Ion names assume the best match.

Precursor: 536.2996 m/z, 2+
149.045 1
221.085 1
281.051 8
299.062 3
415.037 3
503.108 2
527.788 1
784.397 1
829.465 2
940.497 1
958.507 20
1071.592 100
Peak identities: y6+ 829.465, y7+ +E 958.507, b6+ 784.397, b7+ +R 940.497, prec-NH3++ 527.788, prec+ 1071.592
Match: LERQEQRL
Confidence: weak, 50%
Could also be: IERGQAERL (very weak, 20%); LEQEARGRL (very weak, 10%); LEQERQRI (very weak, 5%)
Precursor neutral mass: 1070.585 Da

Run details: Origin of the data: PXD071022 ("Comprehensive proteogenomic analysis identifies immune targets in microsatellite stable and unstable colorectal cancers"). The sample under study is from Homo sapiens. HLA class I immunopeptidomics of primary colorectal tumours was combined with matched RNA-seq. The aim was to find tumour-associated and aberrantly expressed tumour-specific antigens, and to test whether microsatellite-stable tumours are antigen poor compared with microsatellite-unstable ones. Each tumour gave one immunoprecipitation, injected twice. Conditions of this sample: material: primary tumor tissue (large intestine); clinical group: colorectal adenocarcinoma; extract: HLA class I peptides (W6/32 immunoprecipitation). Prep note: protease digestion skipped. Instrument | Orbitrap Ascend.